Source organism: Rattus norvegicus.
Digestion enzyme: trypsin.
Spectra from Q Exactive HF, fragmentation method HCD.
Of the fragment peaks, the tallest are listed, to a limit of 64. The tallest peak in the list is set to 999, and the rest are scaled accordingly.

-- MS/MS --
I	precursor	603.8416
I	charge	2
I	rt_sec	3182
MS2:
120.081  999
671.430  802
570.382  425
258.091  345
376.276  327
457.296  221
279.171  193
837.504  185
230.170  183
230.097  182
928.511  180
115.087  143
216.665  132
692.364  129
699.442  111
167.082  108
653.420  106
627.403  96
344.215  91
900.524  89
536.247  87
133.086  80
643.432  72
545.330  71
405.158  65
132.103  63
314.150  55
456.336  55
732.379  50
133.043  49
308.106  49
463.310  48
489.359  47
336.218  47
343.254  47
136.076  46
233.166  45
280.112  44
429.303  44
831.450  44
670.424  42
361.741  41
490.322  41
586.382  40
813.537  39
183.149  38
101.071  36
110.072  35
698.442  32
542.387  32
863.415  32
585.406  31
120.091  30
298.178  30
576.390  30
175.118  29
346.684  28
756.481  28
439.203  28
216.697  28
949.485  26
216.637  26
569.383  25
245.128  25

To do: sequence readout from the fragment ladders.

With a charge of 2+, the precursor at m/z 603.8416 amounts to 1205.669 Da as a neutral molecule.

y ladder, read from the C-terminal end, beginning with water plus a proton (19.018):
y1 132.103: +113.085 = L/I
y2 279.171: +147.068 = F
y3 439.203: +160.032 = C(+57.02)
y4 536.247: +97.044 = P
From the final y ion to the whole peptide (MH+): 670.43 = an unresolved gap

b series, read from the N-terminus, beginning at a proton (1.007):
b1 344.215: +343.208 = N with the terminal +229.16
b2 457.296: +113.081 = L/I
b3 570.382: +113.086 = L/I
b4 671.430: +101.048 = T
b6 928.511: +257.081 = a gap that may be C(+57.02) + P (this step gives no order)
From the last b ion to the whole peptide (MH+ - H2O): 260.15 = a gap that may be F + L/I (this step gives no order)

The match is the peptide (tmt)-NLLTPC(cam)FI. Its calculated mass is 1205.668 Da. Caveat: nothing in these steps tells L from I.

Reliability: 99%
Interpreted peaks: 132.103 y1; 279.171 y2; 439.203 y3; 536.247 y4; 344.215 b1; 457.296 b2; 570.382 b3; 671.430 b4; 928.511 b6; 732.379 y6-H2O; 653.420 b4-H2O; 429.303 a2; 542.387 a3; 643.432 a4; 900.524 a6; 230.097 PC(cam)-CO internal; 258.091 PC(cam) internal; 280.112 C(cam)F-CO internal; 308.106 C(cam)F internal; 405.158 PC(cam)F internal; 120.081 Imm-F; 133.043 Imm-C(cam); 230.170 intact tag